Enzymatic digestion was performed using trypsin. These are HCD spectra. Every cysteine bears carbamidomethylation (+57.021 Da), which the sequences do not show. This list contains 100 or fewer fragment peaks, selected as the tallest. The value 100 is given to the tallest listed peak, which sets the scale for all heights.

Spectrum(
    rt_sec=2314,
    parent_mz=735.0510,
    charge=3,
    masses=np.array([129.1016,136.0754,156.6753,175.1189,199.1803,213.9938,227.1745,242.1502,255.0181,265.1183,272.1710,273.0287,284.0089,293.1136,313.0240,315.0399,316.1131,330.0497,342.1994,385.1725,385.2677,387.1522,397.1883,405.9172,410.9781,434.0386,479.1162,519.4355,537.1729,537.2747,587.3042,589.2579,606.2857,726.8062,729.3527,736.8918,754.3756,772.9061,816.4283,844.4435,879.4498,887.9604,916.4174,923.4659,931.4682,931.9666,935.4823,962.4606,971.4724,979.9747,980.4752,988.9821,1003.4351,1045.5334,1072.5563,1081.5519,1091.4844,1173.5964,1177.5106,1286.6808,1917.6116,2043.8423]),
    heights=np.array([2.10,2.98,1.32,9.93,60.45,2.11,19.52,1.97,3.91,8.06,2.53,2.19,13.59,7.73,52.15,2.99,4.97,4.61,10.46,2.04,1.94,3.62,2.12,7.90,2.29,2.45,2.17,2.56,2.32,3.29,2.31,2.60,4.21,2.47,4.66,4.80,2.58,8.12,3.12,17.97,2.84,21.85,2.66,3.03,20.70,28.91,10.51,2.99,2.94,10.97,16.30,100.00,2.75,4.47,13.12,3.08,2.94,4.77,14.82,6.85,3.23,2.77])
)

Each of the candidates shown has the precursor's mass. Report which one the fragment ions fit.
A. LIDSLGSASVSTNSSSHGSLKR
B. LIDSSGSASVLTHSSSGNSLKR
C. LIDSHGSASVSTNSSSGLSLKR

Choice B (LIDSSGSASVLTHSSSGNSLKR). b and y ion matches: 11 for A, 14 for B and 7 for C.

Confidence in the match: 99%
Matched peaks: y1 = 175.1189; a2 = 199.1803; b2 = 227.1745; b3 = 342.1994; y11^2 = 587.3042; y14^2 = 736.8918; y17^2 = 844.4435; y18-17^2 = 879.4498; y18^2 = 887.9604; y19^2 = 931.4682; y19^2+i = 931.9666; y9 = 935.4823; y20-18^2 = 979.9747; y20-17^2 = 980.4752; y20^2 = 988.9821; y21^2 = 1045.5334; y10 = 1072.5563; y11 = 1173.5964; y12 = 1286.6808